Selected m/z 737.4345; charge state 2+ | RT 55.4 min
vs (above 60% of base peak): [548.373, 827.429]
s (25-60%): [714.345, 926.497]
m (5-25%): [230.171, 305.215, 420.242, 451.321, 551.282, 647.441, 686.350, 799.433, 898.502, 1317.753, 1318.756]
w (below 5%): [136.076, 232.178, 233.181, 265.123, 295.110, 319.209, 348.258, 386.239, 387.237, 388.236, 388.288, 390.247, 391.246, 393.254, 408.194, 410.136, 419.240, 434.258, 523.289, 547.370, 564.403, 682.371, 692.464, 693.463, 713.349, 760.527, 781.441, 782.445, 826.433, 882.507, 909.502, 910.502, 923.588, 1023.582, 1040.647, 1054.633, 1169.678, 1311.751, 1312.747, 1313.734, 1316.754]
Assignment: (tmtpro)-DMYLVPK(tmtpro) (confidence 99%)
Formula: C56[13C]14H114N10[15N]4O17S
Calculated monoisotopic mass: 1472.8558 Da
Precursor mass error: -0.9 ppm
Intensity explained: 81%
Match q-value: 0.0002
Organism: Homo sapiens
Order not shown by the fragments: none
Matched peaks: 136.076 (imm Y), 295.110 (internal MY), 305.215 (cleaved tag), 408.194 (internal MYL), 420.242 (b1), 451.321 (y1), 523.289 (a2), 548.373 (y2), 551.282 (b2), 647.441 (y3), 686.350 (a3), 714.345 (b3), 760.527 (y4), 799.433 (a4), 827.429 (b4), 898.502 (a5), 923.588 (y5), 926.497 (b5), 1054.633 (y6)

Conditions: Sample species: Homo sapiens. Experimental condition: material: cells. The digest was prepared with trypsin. The spectra were recorded with HCD fragmentation.